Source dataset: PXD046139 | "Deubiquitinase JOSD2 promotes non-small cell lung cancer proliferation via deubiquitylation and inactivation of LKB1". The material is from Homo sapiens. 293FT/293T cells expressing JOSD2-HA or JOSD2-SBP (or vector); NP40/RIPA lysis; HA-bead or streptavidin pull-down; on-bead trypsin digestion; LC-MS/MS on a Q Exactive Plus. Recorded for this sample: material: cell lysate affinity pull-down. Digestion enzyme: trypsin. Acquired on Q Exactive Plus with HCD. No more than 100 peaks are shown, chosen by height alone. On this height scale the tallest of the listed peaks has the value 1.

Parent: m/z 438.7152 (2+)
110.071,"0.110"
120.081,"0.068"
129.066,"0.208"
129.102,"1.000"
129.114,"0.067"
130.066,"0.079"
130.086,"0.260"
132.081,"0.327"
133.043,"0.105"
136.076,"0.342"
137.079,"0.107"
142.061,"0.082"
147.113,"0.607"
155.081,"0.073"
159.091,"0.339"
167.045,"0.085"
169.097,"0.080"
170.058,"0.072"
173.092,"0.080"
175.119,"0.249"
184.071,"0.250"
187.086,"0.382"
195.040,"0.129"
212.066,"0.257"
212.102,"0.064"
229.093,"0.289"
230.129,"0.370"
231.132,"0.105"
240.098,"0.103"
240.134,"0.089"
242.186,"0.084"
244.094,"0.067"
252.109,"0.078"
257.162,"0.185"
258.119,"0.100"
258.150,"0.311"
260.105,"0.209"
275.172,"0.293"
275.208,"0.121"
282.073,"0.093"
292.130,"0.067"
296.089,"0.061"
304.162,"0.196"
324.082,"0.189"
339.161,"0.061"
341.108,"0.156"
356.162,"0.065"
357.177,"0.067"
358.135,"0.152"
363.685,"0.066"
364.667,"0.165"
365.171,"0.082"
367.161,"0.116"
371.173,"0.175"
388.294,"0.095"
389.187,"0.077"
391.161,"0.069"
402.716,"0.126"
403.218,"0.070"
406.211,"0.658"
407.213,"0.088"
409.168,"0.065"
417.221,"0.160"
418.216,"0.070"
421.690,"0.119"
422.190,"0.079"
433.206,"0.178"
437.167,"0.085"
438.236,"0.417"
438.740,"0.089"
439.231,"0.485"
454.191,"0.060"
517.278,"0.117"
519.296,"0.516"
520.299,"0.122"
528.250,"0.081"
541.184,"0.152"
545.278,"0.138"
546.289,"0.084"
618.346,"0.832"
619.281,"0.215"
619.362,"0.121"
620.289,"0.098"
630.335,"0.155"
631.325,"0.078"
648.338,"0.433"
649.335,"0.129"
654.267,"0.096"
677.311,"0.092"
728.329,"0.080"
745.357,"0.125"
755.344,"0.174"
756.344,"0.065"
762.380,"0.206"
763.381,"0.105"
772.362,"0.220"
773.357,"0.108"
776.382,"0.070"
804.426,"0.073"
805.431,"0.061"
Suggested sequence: NNELMQK (prob. 99%)
Error: -1.4 ppm
Share of listed intensity explained: 34%
Bonds covered: 6 of 6
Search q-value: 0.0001
From protein: Serine/threonine-protein kinase PRP4 homolog (PRP4K, Q13523)
Fragment matches: 129.102: y1-H2O; 406.211: y3; 147.113: y1; 519.296: y4; 648.338: y5; 275.172: y2; 229.093: b2; 130.086: y1-NH3; 212.066: b2-NH3; 762.380: y6; 257.162: y2-H2O; 341.108: b3-NH3; 358.135: b3; 649.335: y5 M+1; 745.357: y6-NH3; 520.299: y4 M+1; 763.381: y6 M+1; 407.213: y3 M+1; 389.187: y3-NH3; 357.177: int. NEL; 454.191: b4-NH3